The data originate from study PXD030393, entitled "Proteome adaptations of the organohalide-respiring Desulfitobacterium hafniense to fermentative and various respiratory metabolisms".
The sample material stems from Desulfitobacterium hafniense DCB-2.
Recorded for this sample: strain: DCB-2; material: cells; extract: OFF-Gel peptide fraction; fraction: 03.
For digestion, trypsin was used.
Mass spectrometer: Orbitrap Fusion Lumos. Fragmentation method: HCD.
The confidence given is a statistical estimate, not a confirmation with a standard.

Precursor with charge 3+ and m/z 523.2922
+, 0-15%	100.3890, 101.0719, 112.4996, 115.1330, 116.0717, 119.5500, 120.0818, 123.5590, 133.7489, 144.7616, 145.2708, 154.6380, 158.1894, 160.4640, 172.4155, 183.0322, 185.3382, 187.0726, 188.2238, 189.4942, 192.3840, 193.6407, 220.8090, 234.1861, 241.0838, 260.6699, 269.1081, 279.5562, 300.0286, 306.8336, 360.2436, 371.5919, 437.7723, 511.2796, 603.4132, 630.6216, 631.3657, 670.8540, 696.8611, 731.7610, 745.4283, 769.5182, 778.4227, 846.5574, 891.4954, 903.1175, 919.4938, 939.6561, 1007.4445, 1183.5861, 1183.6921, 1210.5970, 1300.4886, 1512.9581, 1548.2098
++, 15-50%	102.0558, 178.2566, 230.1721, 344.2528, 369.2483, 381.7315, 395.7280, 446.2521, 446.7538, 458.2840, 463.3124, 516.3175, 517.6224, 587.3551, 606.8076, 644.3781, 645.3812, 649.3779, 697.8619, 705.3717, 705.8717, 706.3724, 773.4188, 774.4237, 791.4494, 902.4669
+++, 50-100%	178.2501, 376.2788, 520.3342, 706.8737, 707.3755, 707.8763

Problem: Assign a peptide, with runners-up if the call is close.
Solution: (tmt)-RFAGEEEGSK(tmt) (0.99)

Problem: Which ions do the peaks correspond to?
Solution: 520.3342 [y3], 376.2788 [y1], 649.3779 [y4], 230.1721 [intact tag], 102.0558 [imm E], 463.3124 [y2], 395.7280 [b5^2], 644.3781 [b4-NH3], 587.3551 [b3-NH3], 773.4188 [b5-NH3], 902.4669 [b6-NH3], 516.3175 [b2-NH3], 517.6224 [prec-NH3^3], 891.4954 [a6], 778.4227 [y5], 631.3657 [y4-H2O], 919.4938 [b6], 260.6699 [y3^2], 193.6407 [b1^2], 120.0818 [imm F]

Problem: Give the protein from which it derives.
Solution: aminodeoxychorismate synthase (Dhaf_4443, B8FVP6), residues 265 to 274.

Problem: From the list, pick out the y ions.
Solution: y1, y2, y3, y4 and y5.

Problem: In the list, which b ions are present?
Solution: b1, b5 and b6.